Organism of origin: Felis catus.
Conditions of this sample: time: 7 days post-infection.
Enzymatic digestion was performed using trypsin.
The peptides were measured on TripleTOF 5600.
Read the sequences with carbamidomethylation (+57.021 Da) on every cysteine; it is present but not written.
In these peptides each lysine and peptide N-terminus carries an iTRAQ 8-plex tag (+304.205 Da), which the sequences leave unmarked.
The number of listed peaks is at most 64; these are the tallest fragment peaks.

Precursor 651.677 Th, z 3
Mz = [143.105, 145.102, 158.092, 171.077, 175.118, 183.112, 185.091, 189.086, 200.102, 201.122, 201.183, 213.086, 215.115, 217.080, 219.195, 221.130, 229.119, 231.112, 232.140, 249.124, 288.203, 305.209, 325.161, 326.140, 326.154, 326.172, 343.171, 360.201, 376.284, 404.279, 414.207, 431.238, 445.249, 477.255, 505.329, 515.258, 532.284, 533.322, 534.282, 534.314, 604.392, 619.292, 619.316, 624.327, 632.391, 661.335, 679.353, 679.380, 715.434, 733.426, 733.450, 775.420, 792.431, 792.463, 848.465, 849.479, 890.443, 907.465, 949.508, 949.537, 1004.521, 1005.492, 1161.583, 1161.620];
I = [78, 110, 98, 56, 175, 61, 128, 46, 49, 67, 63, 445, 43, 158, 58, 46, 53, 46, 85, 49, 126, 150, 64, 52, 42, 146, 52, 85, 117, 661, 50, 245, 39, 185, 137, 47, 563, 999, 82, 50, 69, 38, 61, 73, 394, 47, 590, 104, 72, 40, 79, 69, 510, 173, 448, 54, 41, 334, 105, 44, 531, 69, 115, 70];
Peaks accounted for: y1 +R 175.118 | y2 +G 232.140 | y3 +Q 360.201 | y4 +A 431.238 | y5 +T 532.284 | y6 +F 679.353 | y7 +L 792.431 | y8 +D 907.465 | y9 +P 1004.521 | y12 2+ +TDT 661.335 | b1 +V 404.279 | b2 +E 533.322 | b3 +V 632.391 | b4 +T 733.450 | b5 +D 848.465 | b6 +T 949.508 | b8 +PD 1161.583 | y1-NH3 158.092 | y2-NH3 215.115 | y3-NH3 343.171 | y4-NH3 414.207 | y5-NH3 515.258 | y7-NH3 775.420 | y8-NH3 890.443 | b4-H2O 715.434 | a1 376.284 | a2 505.329 | a3 604.392 | int. VT-H2O 183.112 | int. PD-CO 185.091 | int. TD-CO 189.086 | int. AQ 200.102 | int. VT 201.122 | int. PD 213.086 | int. TD 217.080 | int. FT-CO 221.130 | int. EV 229.119 | int. FT-H2O 231.112 | int. FT 249.124 | int. PDL 326.172
Interpretation: VEVTDTPDLFTAQGR
Conf.: 0.99
Competing matches: -
Elemental formula: C78[13C]7H137N22[15N]O29
Monoisotopic mass: 1952.0158 Da
Precursor neutral mass: 1952.009 Da